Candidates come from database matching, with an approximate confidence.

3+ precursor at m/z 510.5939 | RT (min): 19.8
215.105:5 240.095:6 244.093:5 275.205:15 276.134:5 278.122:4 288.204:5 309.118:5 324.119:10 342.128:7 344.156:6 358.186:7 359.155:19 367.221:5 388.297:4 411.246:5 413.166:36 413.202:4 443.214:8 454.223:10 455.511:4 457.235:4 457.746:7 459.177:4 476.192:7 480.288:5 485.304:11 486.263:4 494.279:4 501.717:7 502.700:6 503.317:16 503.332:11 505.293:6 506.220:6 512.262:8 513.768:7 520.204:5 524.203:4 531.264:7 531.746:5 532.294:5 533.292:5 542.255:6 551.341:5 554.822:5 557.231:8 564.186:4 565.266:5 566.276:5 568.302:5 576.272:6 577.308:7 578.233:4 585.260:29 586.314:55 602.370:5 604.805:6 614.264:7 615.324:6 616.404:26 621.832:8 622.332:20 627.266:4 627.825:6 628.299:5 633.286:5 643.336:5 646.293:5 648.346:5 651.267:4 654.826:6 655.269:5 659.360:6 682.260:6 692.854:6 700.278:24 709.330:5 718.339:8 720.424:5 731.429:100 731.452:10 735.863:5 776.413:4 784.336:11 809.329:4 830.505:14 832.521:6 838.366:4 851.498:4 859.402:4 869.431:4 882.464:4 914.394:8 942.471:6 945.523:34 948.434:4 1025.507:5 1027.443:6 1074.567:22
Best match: (+57.02)-TEAPEDVDLDLKK
Estimated probability: 0.70
Other contenders: TE(+57.02)APEDVDLDLKK (0.05)
The peaks do not settle the modification site.
Precursor neutral mass: 1528.760 Da
What each peak is, assuming the first:
215.11  int. DV
275.21  y2
324.12  int. PED-H2O
342.13  int. PED
359.16  b3
388.30  y3
413.17  int. APED
443.21  int. DVDL
485.30  y4-H2O
503.32  y4
577.31  y10-H2O++
585.26  b5
586.31  y10++
616.40  y5
621.83  y11++
682.26  b6-H2O
700.28  b6
731.43  y6
830.51  y7
945.52  y8
1027.44  b9
1074.57  y9

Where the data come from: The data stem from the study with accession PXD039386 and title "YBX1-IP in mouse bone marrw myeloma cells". The biological source of the sample is Mus musculus. Recorded for this sample: material: bone marrow myeloma cells; treatment: immunoprecipitation with anti-YBX1 antibody; extract: YBX1 immunoprecipitate, in-gel trypsin digest. The proteins had been digested by trypsin. MS2 spectra: CID, acquired on Q Exactive HF.